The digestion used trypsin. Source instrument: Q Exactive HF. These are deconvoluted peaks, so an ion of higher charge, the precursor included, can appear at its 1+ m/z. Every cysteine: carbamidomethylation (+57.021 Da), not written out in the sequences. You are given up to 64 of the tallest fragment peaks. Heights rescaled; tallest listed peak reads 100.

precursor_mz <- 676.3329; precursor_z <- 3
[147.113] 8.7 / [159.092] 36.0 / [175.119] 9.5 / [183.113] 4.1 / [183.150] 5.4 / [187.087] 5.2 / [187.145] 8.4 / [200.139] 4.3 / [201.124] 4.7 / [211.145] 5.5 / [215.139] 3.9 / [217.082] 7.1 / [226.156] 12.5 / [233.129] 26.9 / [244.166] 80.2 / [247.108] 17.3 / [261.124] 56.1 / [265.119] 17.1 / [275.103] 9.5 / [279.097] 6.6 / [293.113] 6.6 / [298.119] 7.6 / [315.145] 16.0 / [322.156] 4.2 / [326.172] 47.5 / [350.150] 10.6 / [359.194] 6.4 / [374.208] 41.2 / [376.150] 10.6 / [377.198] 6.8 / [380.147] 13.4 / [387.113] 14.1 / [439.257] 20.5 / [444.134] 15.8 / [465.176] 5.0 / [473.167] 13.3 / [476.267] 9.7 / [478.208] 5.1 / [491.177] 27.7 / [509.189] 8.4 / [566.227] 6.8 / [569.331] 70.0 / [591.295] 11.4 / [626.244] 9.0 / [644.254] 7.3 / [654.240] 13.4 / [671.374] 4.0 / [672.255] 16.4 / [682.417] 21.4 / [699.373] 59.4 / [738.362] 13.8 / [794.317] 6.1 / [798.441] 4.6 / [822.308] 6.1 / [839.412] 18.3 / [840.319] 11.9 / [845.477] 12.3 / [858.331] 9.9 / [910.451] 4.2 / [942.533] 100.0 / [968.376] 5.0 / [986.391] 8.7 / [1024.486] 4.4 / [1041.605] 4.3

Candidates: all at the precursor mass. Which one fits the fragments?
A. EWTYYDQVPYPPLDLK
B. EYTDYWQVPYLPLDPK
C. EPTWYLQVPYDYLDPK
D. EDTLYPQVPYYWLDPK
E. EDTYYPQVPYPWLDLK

Option B. Matched b and y ions by option: 7 for A, 13 for B, 3 for C, 3 for D and 3 for E.

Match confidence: high
Peak annotations: y1+ at 147.113, y2+ at 244.166, y3+ at 359.194, y5+ at 569.331, y6+ at 682.417, y7+ at 845.477, y8+ at 942.533, y9+ at 1041.605, b2+ at 293.113, b4+ at 509.189, b5+ at 672.255, b6+ at 858.331, b7+ at 986.391, y2-H2O+ at 226.156, b2-H2O+ at 275.103, b3-H2O+ at 376.150, b4-H2O+ at 491.177, b5-H2O+ at 654.240, b6-H2O+ at 840.319, b7-H2O+ at 968.376, a2+ at 265.119, a5+ at 644.254, internal LP-CO at 183.150, internal LP at 211.145, internal TD at 217.082, internal PY-CO at 233.129, internal PY at 261.124, internal DY at 279.097, internal WQ at 315.145, internal YW-CO at 322.156, internal PLD at 326.172, internal YW at 350.150, internal PYL at 374.208, internal YTD at 380.147, internal LPLD at 439.257, internal DYW at 465.176, internal YWQ at 478.208, internal TDYW at 566.227, internal PYLPLD at 699.373, W immonium at 159.092